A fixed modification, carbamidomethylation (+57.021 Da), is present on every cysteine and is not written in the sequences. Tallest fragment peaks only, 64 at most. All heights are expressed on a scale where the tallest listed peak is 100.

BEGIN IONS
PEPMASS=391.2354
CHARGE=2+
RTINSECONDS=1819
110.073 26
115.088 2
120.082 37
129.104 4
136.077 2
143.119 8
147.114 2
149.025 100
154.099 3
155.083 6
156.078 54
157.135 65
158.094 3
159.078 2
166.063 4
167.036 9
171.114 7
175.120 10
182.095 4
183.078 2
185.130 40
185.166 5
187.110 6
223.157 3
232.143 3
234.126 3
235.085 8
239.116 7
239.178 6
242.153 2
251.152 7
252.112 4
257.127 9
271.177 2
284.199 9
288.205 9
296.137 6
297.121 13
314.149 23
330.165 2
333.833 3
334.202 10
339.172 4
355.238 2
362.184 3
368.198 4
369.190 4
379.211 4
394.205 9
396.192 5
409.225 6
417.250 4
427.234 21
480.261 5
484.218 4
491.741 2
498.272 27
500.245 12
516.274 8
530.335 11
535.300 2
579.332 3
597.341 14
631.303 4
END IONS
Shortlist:
  ALVAIGTH [99%]
Molecular formula: C35H60N10O10 | Precursor error: +8.8 ppm | Intensity explained: 49% | Bonds covered: 6 of 7 | From protein: Phenylalanine--tRNA ligase beta subunit (FARSB, Q9NSD9) | Protein's organism: Homo sapiens | Residues whose order the peaks leave open: A1-L2
What each peak is: 157.135 (a2), 156.078 (y1), 185.130 (b2), 498.272 (y5), 110.073 (imm. H), 314.149 (y3), 427.234 (y4), 597.341 (y6), 284.199 (b3), 257.127 (y2), 143.119 (int. VA-CO), 239.116 (y2-H2O), 171.114 (int. VA), 409.225 (y4-H2O), 296.137 (y3-H2O), 480.261 (y5-H2O), 579.332 (y6-H2O), 355.238 (b4), 242.153 (int. AIG), 159.078 (int. GT)

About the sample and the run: Sample from Homo sapiens. Acquired with HCD fragmentation.